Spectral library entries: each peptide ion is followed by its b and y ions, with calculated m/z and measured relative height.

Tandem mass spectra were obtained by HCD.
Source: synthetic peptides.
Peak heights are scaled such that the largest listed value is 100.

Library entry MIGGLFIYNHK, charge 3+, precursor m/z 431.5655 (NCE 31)
674.362: 100 <y5>
561.278: 97 <y4>
284.172: 64 <y2>
147.113: 57 <y1>
821.430: 52 <y6>
398.215: 41 <y3>
245.132: 38 <b2>
1048.557: 38 <y9>
302.153: 38 <b3>
411.219: 28 <y6++>
991.536: 14 <y8>
524.782: 9 <y9++>
496.272: 7 <y8++>
581.324: 5 <y10++>
281.143: 3 <y4++>
467.761: 2 <y7++>

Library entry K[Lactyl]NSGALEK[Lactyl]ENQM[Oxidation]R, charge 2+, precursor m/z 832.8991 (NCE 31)
315.166: 100 <b2>
1022.457: 69 <y7>
402.198: 59 <b3>
893.415: 59 <y6>
693.298: 51 <y5>
175.119: 39 <y1>
1135.541: 36 <y8>
1350.632: 35 <y11>
1263.600: 34 <y10>
564.256: 33 <y4>
322.154: 28 <y2>
459.220: 25 <b4>
1206.578: 21 <y9>
450.213: 18 <y3>
530.257: 17 <b5>
1101.542: 10 <b9>
772.384: 9 <b7>
972.500: 2 <b8>
643.341: 1 <b6>

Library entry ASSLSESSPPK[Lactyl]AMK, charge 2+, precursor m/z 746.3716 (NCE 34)
743.412: 100 <y6>
1133.551: 52 <y10>
917.476: 37 <y8>
830.444: 31 <y7>
1046.519: 22 <y9>
246.108: 15 <b3>
646.359: 14 <y5>
349.190: 13 <y3>
147.113: 9 <y1>
159.076: 5 <b2>
278.153: 5 <y2>
549.307: 4 <y4>

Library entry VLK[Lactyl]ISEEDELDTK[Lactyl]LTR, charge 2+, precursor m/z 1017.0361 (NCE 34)
175.119: 100 <y1>
1507.712: 90 <y12>
413.276: 77 <b3>
690.414: 36 <y5>
1047.568: 32 <y8>
1620.796: 24 <y13>
1420.680: 23 <y11>
1291.638: 22 <y10>
805.441: 20 <y6>
1162.595: 18 <y9>
389.251: 15 <y3>

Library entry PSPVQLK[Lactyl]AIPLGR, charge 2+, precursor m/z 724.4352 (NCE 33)
442.277: 100 <y4>
1067.657: 80 <y9>
826.515: 74 <y7>
939.599: 73 <y8>
626.398: 64 <y6>
1263.778: 40 <y11>
632.393: 31 <y11++>
555.361: 24 <y5>
1166.726: 20 <y10>
185.092: 19 <b2>
175.119: 14 <y1>
381.213: 13 <b4>
1350.810: 10 <y12>
509.272: 10 <b5>
232.140: 10 <y2>
893.509: 7 <b8>
622.356: 7 <b6>
282.145: 7 <b3>
675.909: 6 <y12++>
534.332: 4 <y9++>
1006.593: 3 <b9>
345.224: 2 <y3>
470.303: 1 <y8++>
413.761: 1 <y7++>

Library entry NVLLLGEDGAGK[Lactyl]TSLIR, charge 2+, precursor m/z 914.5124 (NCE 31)
327.203: 100 <b3>
1275.654: 71 <y12>
214.119: 65 <b2>
440.287: 42 <b4>
1388.738: 34 <y13>
974.563: 29 <y9>
846.504: 19 <y7>
1089.590: 18 <y10>
175.119: 17 <y1>
1218.632: 14 <y11>
1501.822: 11 <y14>
488.319: 11 <y4>
589.367: 10 <y5>
288.203: 7 <y2>
553.371: 6 <b5>
1614.906: 5 <y15>
917.541: 5 <y8>
789.483: 3 <y6>
401.287: 3 <y3>
610.392: 2 <b6>
807.957: 2 <y15++>
694.873: 1 <y13++>
739.435: 1 <b7>
751.415: 1 <y14++>
638.331: 1 <y12++>
982.520: 1 <b10>
545.299: 1 <y10++>
911.483: 1 <b9>
854.462: 1 <b8>
1239.658: 1 <b12>
714.372: 1 <b14++>
1039.542: 1 <b11>
1540.822: 1 <b15>

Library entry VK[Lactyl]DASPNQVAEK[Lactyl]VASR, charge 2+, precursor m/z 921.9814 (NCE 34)
1270.675: 100 <y11>
1357.707: 35 <y12>
1543.771: 34 <y14>
415.219: 28 <b3>
832.452: 27 <y7>
175.119: 27 <y1>
300.192: 26 <b2>
1428.744: 17 <y13>
931.521: 13 <y8>
333.188: 12 <y3>
632.373: 12 <y5>
761.415: 12 <y6>
432.257: 9 <y4>
1173.622: 8 <y10>
486.256: 8 <b4>
1059.579: 7 <y9>
635.841: 5 <y11++>
912.442: 4 <b8>
262.151: 4 <y2>
573.288: 3 <b5>

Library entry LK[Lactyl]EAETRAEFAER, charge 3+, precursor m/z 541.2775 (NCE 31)
654.813: 100 <y11++>
754.871: 47 <y12++>
590.291: 23 <y10++>
490.251: 17 <y8++>
314.207: 15 <b2>
175.119: 10 <y1>
554.773: 4 <y9++>
522.267: 4 <y4>
443.250: 3 <b3>
722.347: 2 <y6>
375.199: 1 <y3>
439.728: 1 <y7++>
651.310: 1 <y5>
514.287: 1 <b4>
643.330: 1 <b5>
724.357: 1 <b12++>
304.162: 1 <y2>
900.479: 1 <b7>
1318.664: 1 <b11>
550.783: 1 <b9++>
878.448: 1 <y7>
1100.558: 1 <b9>
979.496: 1 <y8>

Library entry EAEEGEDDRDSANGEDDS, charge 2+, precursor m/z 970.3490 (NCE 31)
201.087: 100 <b2>
330.130: 71 <b3>
221.077: 40 <y2>
1481.526: 39 <y14>
1418.530: 28 <b13>
1146.418: 28 <b10>
336.104: 26 <y3>
1304.487: 25 <b12>
636.211: 24 <y6>
106.050: 22 <y1>
1295.462: 21 <y12>
1180.435: 18 <y11>
522.168: 17 <y5>
1604.594: 15 <b15>
459.172: 13 <b4>
1233.450: 13 <b11>
1610.568: 12 <y15>
1065.408: 11 <y10>
1031.391: 9 <b9>
1424.504: 8 <y13>
707.248: 8 <y7>
645.236: 7 <b6>
516.194: 7 <b5>
516.199: 7 <b9++>
1475.552: 6 <b14>
465.146: 5 <y4>
1739.611: 4 <y16>
760.263: 4 <b7>
794.280: 4 <y8>
709.769: 4 <b13++>
909.307: 3 <y9>
617.229: 3 <b11++>
741.267: 3 <y14++>
573.713: 2 <b10++>
738.279: 2 <b14++>
1719.621: 2 <b16>
712.756: 1 <y13++>
875.290: 1 <b8>
802.801: 1 <b15++>
652.747: 1 <b12++>

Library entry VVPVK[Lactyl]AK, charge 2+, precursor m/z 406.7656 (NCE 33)
418.266: 100 <y3>
614.387: 97 <y5>
307.697: 73 <y5++>
517.334: 61 <y4>
199.144: 21 <b2>
218.150: 16 <y2>
147.113: 8 <y1>
713.456: 1 <y6>

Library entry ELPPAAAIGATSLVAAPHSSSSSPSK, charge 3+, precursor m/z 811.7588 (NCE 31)
1000.469: 100 <y10>
500.738: 52 <y10++>
243.134: 49 <b2>
1071.506: 36 <y11>
1142.544: 30 <y12>
766.358: 29 <y8>
1096.071: 22 <y24++>
963.500: 21 <y21++>
331.198: 20 <y3>
1241.612: 19 <y13>
903.417: 18 <y9>
571.775: 18 <y12++>
621.310: 17 <y13++>
1047.545: 17 <y23++>
892.463: 13 <y19++>
452.212: 12 <y9++>
147.113: 12 <y1>
721.368: 11 <y15++>
592.294: 9 <y6>
835.921: 8 <y18++>
418.230: 7 <y4>
508.277: 7 <b5>
536.257: 7 <y11++>
234.145: 6 <y2>
679.326: 6 <y7>
820.456: 6 <b9>
771.892: 6 <y16++>
505.262: 6 <y5>
1354.696: 5 <y14>
921.491: 5 <b20++>
340.187: 4 <b3>
1670.834: 4 <y18>
1192.657: 4 <b13>
891.493: 4 <b10>
1542.776: 3 <y16>
340.167: 2 <y7++>
763.435: 2 <b8>
1362.763: 1 <b15>
992.541: 1 <b11>
999.019: 1 <y22++>
1152.613: 1 <y25++>

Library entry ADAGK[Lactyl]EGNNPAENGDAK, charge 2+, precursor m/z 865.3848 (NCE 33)
801.374: 100 <y8>
1086.481: 58 <y11>
1215.524: 46 <y12>
504.241: 34 <y5>
915.417: 23 <y9>
218.150: 21 <y2>
633.284: 19 <y6>
515.246: 18 <b5>
1029.460: 13 <y10>
390.198: 13 <y4>
187.071: 8 <b2>
315.130: 8 <b4>
147.113: 8 <y1>
258.108: 7 <b3>
704.321: 7 <y7>
929.396: 5 <b9>
1472.661: 4 <y14>
333.177: 4 <y3>
815.353: 3 <b8>
701.310: 3 <b7>
1226.528: 2 <b12>
1415.640: 2 <y13>

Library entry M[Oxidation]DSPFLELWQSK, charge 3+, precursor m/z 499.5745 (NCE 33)
617.827: 100 <y10++>
574.311: 67 <y9++>
675.340: 52 <y11++>
263.070: 26 <b2>
147.113: 9 <y1>
181.605: 8 <y3++>
350.102: 6 <b3>
362.203: 3 <y3>